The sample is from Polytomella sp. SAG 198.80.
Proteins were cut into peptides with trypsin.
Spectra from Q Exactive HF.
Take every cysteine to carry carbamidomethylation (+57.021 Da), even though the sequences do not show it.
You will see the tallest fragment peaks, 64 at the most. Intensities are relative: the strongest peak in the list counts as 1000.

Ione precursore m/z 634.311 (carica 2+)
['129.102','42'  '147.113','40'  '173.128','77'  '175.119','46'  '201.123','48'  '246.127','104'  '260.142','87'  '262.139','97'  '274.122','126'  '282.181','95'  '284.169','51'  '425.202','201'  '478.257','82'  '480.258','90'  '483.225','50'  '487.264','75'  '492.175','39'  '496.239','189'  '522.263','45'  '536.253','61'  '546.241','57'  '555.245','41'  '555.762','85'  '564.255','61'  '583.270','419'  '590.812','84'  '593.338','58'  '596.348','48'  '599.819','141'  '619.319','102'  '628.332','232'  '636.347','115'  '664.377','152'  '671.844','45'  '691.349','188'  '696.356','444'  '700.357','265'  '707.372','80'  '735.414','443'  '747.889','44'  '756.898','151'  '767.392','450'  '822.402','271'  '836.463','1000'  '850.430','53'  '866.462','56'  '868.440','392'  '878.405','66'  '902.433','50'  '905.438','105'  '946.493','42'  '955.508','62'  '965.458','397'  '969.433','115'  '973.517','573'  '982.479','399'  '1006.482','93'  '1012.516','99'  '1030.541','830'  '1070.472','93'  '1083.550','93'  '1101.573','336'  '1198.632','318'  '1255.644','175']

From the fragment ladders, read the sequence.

With a charge of 2+, the precursor at m/z 634.311 amounts to 1266.607 Da as a neutral molecule.

Stepping through the y ions from the C-terminus, beginning from water plus a proton (19.018):
y1 147.113: +128.095 = K
y2 262.139: +115.026 = D
y3 425.202: +163.063 = Y
y4 496.239: +71.037 = A
y5 583.270: +87.031 = S
y6 696.356: +113.086 = L/I
y7 767.392: +71.036 = A
y8 868.440: +101.048 = T
y9 982.479: +114.039 = N
End of the y ladder to MH+: 285.14 = possibly E + R, or V + W

Partial sequence: [285.14]NTALSAYDK. L is written for L/I.

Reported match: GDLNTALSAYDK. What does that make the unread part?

GDL accounts for the 285.14 gap (calc. 285.132).
Total: 1266.609 Da calculated, 1266.607 Da from the precursor.

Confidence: firm
Annotation: y1-H2O = 129.102; y1 = 147.113; y2 = 262.139; y3 = 425.202; y4 = 496.239; b6-NH3 = 555.245; y5 = 583.270; y6 = 696.356; y7 = 767.392; y8-H2O = 850.430; y8 = 868.440; y9-NH3 = 965.458; y9 = 982.479; b10 = 1006.482